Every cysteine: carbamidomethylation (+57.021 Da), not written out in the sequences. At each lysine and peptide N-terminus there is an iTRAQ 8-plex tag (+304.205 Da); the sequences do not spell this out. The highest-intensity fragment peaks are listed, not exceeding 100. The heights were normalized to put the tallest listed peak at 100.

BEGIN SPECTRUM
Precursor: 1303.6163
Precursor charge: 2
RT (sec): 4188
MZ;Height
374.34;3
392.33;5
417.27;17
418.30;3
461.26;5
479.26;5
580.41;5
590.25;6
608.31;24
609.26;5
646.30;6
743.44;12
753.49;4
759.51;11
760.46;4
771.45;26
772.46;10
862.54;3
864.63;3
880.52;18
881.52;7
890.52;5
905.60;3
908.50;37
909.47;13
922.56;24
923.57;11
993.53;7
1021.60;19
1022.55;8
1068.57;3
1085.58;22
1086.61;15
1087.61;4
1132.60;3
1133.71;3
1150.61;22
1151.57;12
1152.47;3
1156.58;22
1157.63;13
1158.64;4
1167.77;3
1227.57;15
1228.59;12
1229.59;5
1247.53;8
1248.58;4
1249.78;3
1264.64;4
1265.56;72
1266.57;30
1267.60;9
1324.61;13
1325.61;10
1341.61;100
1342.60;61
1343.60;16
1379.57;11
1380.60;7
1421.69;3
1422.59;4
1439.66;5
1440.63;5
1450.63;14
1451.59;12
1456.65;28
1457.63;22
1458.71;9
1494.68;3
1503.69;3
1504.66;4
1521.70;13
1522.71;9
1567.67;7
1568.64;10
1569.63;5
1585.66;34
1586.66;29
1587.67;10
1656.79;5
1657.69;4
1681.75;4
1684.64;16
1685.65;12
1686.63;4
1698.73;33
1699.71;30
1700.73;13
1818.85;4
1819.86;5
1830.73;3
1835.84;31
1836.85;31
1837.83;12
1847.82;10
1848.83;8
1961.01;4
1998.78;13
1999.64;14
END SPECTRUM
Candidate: SSEYHLEDNAAYYLNDLER [confident, 99%]
Molecular formula: C107[13C]7H168N29[15N]O40 | Precursor mass error: -2.3 ppm | Intensity explained: 90% | Backbone bonds with an ion: 15 of 18 | Measured neutral mass: 2605.218 Da | Residues whose order the peaks leave open: N15-D16, L17-R19
Annotation:
417.27 → y3
646.30 → y5
759.51 → y6
922.56 → y7
1085.58 → y8
1156.58 → y9
1227.57 → y10
1341.61 → y11
1456.65 → y12
1585.66 → y13
1698.73 → y14
1835.84 → y15
1998.78 → y16
392.33 → b1
479.26 → b2
608.31 → b3
771.45 → b4
908.50 → b5
1021.60 → b6
1150.61 → b7
1265.56 → b8
1379.57 → b9
1450.63 → b10
1521.70 → b11
1684.64 → b12
1847.82 → b13
1961.01 → b14
1068.57 → y8-NH3
1324.61 → y11-NH3
1439.66 → y12-NH3
1567.67 → y13-H2O
1568.64 → y13-NH3
1681.75 → y14-NH3
1818.85 → y15-NH3
461.26 → b2-H2O
590.25 → b3-H2O
753.49 → b4-H2O
890.52 → b5-H2O
1132.60 → b7-H2O
1247.53 → b8-H2O
1503.69 → b11-H2O
1504.66 → b11-NH3
1830.73 → b13-NH3
580.41 → a3
743.44 → a4
880.52 → a5
993.53 → a6
1422.59 → a10
1656.79 → a12
1819.86 → a13
418.30 → y3 13C
609.26 → b3 13C
760.46 → y6 13C
772.46 → b4 13C
909.47 → b5 13C
923.57 → y7 13C
1022.55 → b6 13C
1086.61 → y8 13C
1151.57 → b7 13C
1157.63 → y9 13C
1228.59 → y10 13C
1266.57 → b8 13C
1325.61 → y11-NH3 13C
1342.60 → y11 13C
1380.60 → b9 13C
1440.63 → y12-NH3 13C
1451.59 → b10 13C
1457.63 → y12 13C
1522.71 → b11 13C
1569.63 → y13-NH3 13C
1586.66 → y13 13C
1685.65 → b12 13C
1699.71 → y14 13C
1836.85 → y15 13C
1848.83 → b13 13C
1999.64 → y16 13C

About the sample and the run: Sample species: Rattus rattus. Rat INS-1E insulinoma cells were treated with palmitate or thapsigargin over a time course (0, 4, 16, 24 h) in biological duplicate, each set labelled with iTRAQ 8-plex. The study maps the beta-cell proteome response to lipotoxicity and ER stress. Sample details: material: INS-1E insulinoma cells; strain: INS-1E. Protease: trypsin. Instrument used: LTQ Orbitrap Velos. Fragmentation used: CID. Fragment tolerance: 0.5 m/z.